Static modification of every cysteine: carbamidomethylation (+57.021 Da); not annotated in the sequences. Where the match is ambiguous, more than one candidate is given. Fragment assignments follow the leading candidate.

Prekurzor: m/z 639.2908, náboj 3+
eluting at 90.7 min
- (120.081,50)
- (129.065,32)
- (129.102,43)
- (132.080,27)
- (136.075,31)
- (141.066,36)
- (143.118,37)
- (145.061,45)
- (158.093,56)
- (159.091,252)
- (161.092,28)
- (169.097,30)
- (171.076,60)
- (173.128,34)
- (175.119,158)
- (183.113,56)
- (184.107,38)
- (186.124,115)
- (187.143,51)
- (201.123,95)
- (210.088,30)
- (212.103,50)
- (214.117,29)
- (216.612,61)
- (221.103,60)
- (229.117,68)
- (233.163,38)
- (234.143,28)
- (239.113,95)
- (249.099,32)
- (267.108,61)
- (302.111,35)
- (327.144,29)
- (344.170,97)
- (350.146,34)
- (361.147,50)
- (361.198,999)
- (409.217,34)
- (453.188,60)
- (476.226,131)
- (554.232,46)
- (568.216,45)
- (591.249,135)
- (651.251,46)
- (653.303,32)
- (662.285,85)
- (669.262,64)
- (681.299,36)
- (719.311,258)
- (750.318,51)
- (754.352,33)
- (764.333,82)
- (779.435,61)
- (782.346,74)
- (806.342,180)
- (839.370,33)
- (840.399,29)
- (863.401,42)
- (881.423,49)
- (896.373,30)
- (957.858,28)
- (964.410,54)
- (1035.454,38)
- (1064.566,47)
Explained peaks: y1 +R = 175.119, y2 +W = 361.198, y3 +D = 476.226, y4 +D = 591.249, y5 +A = 662.285, y6 +G = 719.311, y7 +S = 806.342, y9 +GT = 964.410, y10 +A = 1035.454, b2 +ID = 229.117, b5 +WEH = 681.299, b6 +T = 782.346, b7 +V = 881.423, y1-NH3 = 158.093, y2-NH3 = 344.170, b6-H2O = 764.333, b7-H2O = 863.401, a2 = 201.123, a5 = 653.303, a6 = 754.352, int AG = 129.065, int SG = 145.061, int HT-H2O = 221.103, int HT = 239.113, int EH-H2O = 249.099, int EH = 267.108, int DW = 302.111, int HTVA = 409.217, int WEH = 453.188, int WEHT = 554.232, int DWEH = 568.216, immonium W = 159.091
Plausible peptides:
#1 IDWEHTVAGTSGADDWR, almost certain, 99%
Mods: none; Elemental formula: C83H118N24O29; Calculated monoisotopic mass: 1914.8497 Da; Precursor error: +0.5 ppm; Backbone bonds with an ion: 12 of 16; Protein's organism: Proteus mirabilis; Measured neutral mass: 1914.851 Da

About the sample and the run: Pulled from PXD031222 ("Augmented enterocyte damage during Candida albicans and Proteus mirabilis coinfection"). The study's record names Candida albicans and Proteus mirabilis HI4320. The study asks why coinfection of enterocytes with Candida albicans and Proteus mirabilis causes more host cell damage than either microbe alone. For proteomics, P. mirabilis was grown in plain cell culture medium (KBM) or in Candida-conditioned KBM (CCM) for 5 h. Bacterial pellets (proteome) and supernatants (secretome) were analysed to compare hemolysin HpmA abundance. Sample details: strain: HI4320; medium: KBM cell culture medium; treatment: none (unconditioned medium); time: 5 h. Proteolysis was carried out with trypsin. MS/MS acquired on Q Exactive HF.